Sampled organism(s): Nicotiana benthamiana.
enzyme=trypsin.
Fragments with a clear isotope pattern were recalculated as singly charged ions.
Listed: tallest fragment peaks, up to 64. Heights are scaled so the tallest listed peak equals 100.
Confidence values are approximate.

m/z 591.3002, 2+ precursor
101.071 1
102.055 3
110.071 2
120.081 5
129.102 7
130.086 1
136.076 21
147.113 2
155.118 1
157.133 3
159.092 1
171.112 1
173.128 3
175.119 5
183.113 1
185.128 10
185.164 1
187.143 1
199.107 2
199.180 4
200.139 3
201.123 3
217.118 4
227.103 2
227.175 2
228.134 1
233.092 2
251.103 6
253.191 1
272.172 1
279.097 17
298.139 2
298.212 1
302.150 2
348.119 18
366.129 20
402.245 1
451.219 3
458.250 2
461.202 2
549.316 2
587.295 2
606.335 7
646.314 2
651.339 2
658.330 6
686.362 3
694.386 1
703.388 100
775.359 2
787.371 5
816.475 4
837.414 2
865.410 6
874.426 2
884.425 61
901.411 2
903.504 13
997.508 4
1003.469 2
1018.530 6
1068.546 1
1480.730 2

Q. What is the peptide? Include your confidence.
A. YDSLPGFLNR (99%)

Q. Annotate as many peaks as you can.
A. 703.39 = y6, 136.08 = imm(Y), 366.13 = b3, 348.12 = b3-18, 279.10 = b2, 903.50 = y8, 606.34 = y5, 251.10 = a2, 1018.53 = y9, 120.08 = imm(F), 175.12 = y1, 816.48 = y7, 200.14 = int(LN-28), 686.36 = y6-17, 173.13 = int(SL-28), 201.12 = int(SL), 461.20 = b4-18, 549.32 = y4, 302.15 = int(PGF), 183.11 = int(SL-18), 402.25 = y3, 228.13 = int(LN)

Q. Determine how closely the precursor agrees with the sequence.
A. The computed m/z is 591.3011; the error is therefore -1.5 ppm.

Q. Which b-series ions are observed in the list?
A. b2 and b3.